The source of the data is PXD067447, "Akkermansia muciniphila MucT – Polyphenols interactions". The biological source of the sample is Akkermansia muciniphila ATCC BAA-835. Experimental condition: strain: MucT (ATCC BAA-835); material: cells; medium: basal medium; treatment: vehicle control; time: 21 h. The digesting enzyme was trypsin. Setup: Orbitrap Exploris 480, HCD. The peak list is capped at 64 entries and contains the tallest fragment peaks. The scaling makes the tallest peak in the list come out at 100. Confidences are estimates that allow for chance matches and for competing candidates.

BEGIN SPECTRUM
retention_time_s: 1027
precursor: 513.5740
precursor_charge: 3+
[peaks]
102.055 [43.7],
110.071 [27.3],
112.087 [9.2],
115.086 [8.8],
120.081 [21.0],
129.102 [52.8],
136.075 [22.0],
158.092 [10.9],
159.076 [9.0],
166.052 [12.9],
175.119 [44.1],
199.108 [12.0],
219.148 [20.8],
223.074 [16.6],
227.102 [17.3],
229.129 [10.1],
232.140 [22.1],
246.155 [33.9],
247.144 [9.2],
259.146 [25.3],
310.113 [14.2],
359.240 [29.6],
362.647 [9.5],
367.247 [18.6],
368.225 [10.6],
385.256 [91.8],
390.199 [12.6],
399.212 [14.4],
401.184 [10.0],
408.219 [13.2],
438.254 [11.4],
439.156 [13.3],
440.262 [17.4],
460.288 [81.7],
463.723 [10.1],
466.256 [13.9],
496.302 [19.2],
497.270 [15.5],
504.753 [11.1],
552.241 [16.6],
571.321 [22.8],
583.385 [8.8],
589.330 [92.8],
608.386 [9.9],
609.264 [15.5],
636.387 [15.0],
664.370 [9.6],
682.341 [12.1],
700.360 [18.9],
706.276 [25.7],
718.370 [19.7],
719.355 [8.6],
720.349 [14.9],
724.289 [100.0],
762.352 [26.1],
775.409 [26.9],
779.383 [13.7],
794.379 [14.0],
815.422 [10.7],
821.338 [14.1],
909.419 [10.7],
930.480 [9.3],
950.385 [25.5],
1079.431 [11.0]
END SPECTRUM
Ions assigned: y1 175.119 | y2 246.155 | y3 359.240 | y4 460.288 | y5 589.330 | y6 718.370 | y7 815.422 | y7²⁺ 408.219 | b5 552.241 | b6 609.264 | b7 724.289 | b7²⁺ 362.647 | b8 821.338 | b9 950.385 | b10 1079.431 | y1-NH3 158.092 | y2-NH3 229.129 | y5-H2O 571.321 | y6-H2O 700.360 | y7-H2O²⁺ 399.212 | b7-H2O 706.276 | internal PE-CO 199.108 | internal PE 227.102 | internal HGD 310.113 | internal EHGD 439.156 | immonium E 102.055 | immonium H 110.071 | immonium R-NH3 112.087
Assignment: DGLEHGDPEETIAR (prob. 99%)
PTMs: none
Calculated mass: 1537.7009 Da
Error: -0.5 ppm
Bond coverage: 9 of 13
Source protein: Metal-sensitive transcriptional repressor (Amuc_1838, B2UN44)
Protein positions: 66-79
Taxon: Akkermansia muciniphila
Neutral mass: 1537.700 Da
Order not fixed by the main ion series: D1-H5